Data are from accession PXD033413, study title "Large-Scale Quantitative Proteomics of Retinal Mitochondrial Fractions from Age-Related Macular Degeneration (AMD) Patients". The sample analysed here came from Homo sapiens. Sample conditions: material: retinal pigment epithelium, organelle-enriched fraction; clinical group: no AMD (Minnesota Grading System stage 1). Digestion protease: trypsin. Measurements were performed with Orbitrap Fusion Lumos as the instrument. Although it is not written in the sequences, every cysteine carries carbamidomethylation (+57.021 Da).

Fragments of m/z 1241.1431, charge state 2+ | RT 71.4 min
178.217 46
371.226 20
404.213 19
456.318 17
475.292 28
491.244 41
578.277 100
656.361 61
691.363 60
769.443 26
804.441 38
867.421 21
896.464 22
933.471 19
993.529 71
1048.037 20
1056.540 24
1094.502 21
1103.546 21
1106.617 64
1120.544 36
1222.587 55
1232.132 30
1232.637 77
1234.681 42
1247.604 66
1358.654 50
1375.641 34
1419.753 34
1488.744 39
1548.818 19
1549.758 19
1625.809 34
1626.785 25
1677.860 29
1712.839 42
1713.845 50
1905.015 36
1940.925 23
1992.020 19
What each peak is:
578.28 y5
1232.64 prec-17^2+
993.53 b9
1247.60 y11
1106.62 b10
656.36 b6
691.36 y6
1713.85 y15 isotope
1358.65 y12-17
1234.68 b11
1712.84 y15
491.24 y4
1488.74 y13
804.44 y7
1120.54 y20^2+
1419.75 b13
1625.81 y14
1232.13 prec-18^2+
1677.86 b15
769.44 b7
1940.93 y17
371.23 b3
1548.82 b14
404.21 y3
933.47 y8
Sequences that fit:
- LKEGLDISHLQGQEELLSSQEK [very strong, 99%]
Formula: C106H177N29O39 | Mass error: -1.7 ppm | Backbone bonds with an ion: 16 of 21 | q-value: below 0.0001 | Protein: Solute carrier family 12 member 2 (SLC12A2, P55011) | Neutral mass: 2480.272 Da